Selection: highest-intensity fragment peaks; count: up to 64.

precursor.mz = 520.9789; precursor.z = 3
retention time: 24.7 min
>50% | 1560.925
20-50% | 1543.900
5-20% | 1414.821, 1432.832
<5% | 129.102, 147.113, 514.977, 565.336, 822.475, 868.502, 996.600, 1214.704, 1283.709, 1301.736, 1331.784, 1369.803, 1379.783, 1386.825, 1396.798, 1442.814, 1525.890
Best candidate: KTRPKQEKAFSLK (prob. 0.99)
Chemical formula: C70H121N21O19
Monoisotopic mass: 1559.9148 Da
Explained intensity: 77%
Bonds covered: 8 of 12
Source protein: Protein LYRIC (MTDH, Q86UE4)
Measured neutral mass: 1559.915 Da
Order not shown by the fragments: R3-Q6, A9-F10
Ion assignments: precursor at 1560.925, b12 at 1414.821, y12 at 1432.832, y1-H2O at 129.102, a12 at 1386.825, b12-H2O at 1396.798, b11 at 1301.736, y1 at 147.113, precursor-H2O 3+ at 514.977, b7 at 868.502, b8 at 996.600, y5 at 565.336, y7 at 822.475, b10 at 1214.704, y11 at 1331.784

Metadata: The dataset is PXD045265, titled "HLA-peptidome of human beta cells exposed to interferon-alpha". Sample organism: Homo sapiens. Sample details: strain: ECN90 beta-cell line; material: pancreatic beta cells; treatment: interferon-alpha; fraction: odd HPLC fractions pool. Undigested sample; no protease applied. Measurements were performed with Q Exactive HF as the instrument.